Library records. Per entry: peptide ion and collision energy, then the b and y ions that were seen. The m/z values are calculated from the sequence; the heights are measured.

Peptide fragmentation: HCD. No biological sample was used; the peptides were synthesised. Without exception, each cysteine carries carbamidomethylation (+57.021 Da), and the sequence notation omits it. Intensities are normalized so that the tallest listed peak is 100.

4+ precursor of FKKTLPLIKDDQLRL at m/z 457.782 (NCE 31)
132.102,3 y1
253.160,2 b4++
265.176,1 y4++
276.171,8 b2
288.203,11 y2
309.702,20 b5++
358.229,7 b6++
401.287,16 y3
404.243,95 y10+++
414.771,4 b7++
433.927,2 b11+++
444.251,36 y7++
500.793,50 y8++
505.313,8 b4
518.319,3 y13+++
529.346,14 y4
557.335,37 y9++
561.017,7 y14+++
592.874,1 b10++
605.861,100 y10++
618.397,14 b5
644.373,9 y5
662.403,2 y11++
712.927,2 y12++
759.400,26 y6
887.495,21 y7
1000.579,10 y8
1113.663,2 y9

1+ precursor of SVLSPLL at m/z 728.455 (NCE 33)
187.108,20 b2
245.186,17 y2
300.192,17 b3
342.239,100 y3
387.224,12 b4
429.271,35 y4
484.277,4 b5
542.355,2 y5
597.361,3 b6

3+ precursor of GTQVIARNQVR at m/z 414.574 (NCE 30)
159.076,11 b2
175.119,15 y1
287.135,4 b3
336.699,4 y5++
372.217,32 y6++
428.759,72 y7++
478.293,84 y8++
516.289,6 y4
542.323,100 y9++
840.469,3 b8

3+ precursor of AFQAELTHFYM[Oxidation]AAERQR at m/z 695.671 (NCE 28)
175.119,5 y1
219.113,25 b2
230.143,3 y3++
303.178,1 y2
347.171,22 b3
418.208,7 b4
459.279,3 y3
520.751,3 y8++
547.251,5 b5
594.285,8 y9++
662.814,16 y10++
713.338,33 y11++
713.827,23 b12++
761.383,4 b7
769.880,33 y12++
834.402,51 y13++
869.920,100 y14++
933.949,54 y15++
1007.484,5 y16++

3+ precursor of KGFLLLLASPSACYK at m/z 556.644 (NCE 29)
147.113,5 y1
310.176,3 y2
333.192,2 b3
336.726,4 b6++
363.168,78 y6++
393.268,7 b7++
406.684,18 y7++
428.786,5 b8++
446.276,5 b4
470.207,7 y3
472.302,5 b9++
541.244,10 y4
559.360,30 b5
628.276,26 y5
672.444,83 b6
725.329,100 y6
785.528,52 b7
812.361,42 y7
856.565,37 b8
883.398,31 y8
943.598,13 b9
996.482,5 y9
1127.682,3 b11

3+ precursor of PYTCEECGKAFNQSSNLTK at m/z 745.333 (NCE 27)
147.113,7 y1
248.160,17 y2
261.123,29 b2
361.245,4 y3
362.171,11 b3
475.287,2 y4
522.202,4 b4
562.320,4 y5
598.739,8 b10++
619.330,3 y11++
647.841,5 y12++
649.352,12 y6
651.244,3 b5
672.273,4 b11++
727.856,10 y13++
777.410,6 y7
780.287,6 b6
792.378,11 y14++
793.324,3 b13++
856.899,12 y15++
891.453,18 y8
936.914,28 y16++
940.318,3 b7
987.438,100 y17++
997.339,3 b8
1038.521,19 y9
1068.970,36 y18++
1109.559,19 y10
1125.434,2 b9
1294.675,4 y12
1454.706,2 y13

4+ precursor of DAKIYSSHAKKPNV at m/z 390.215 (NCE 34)
118.086,6 y1
187.071,7 b2
232.129,5 y2
315.166,12 b3
328.708,3 y6++
329.182,34 y3
377.537,2 y10+++
397.238,46 y7++
415.231,1 y11+++
428.250,29 b4
440.754,28 y8++
457.277,14 y4
457.930,7 y12+++
481.609,3 y13+++
484.270,100 y9++
565.801,49 y10++
585.372,10 y5
591.314,2 b5
622.343,21 y11++
656.409,18 y6
793.468,3 y7
967.532,1 y9

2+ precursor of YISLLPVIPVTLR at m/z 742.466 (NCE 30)
175.119,4 y1
277.155,10 b2
364.187,11 b3
447.792,2 y8++
477.271,13 b4
585.372,8 y5
590.355,5 b5
698.456,2 y6
894.577,100 y8
1007.661,23 y9
1207.777,8 y11

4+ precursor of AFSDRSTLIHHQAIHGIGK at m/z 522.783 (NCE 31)
147.113,5 y1
204.134,10 y2
219.113,7 b2
256.153,5 y5++
317.218,1 y3
366.537,4 y10+++
374.240,11 y4
404.232,1 y11+++
480.772,23 y9++
511.299,8 y5
549.302,13 y10++
556.653,4 y15+++
564.793,2 b10++
572.297,1 b15+++
591.304,3 b16+++
594.996,3 y16+++
605.844,3 y11++
624.006,100 y17+++
633.323,1 b11++
662.386,3 y12++
673.029,39 y18+++
695.420,5 y7
697.352,8 b12++
732.871,9 b13++
765.353,3 b7
789.413,6 b14++
823.478,5 y8
878.437,5 b8
960.537,3 y9
991.521,7 b9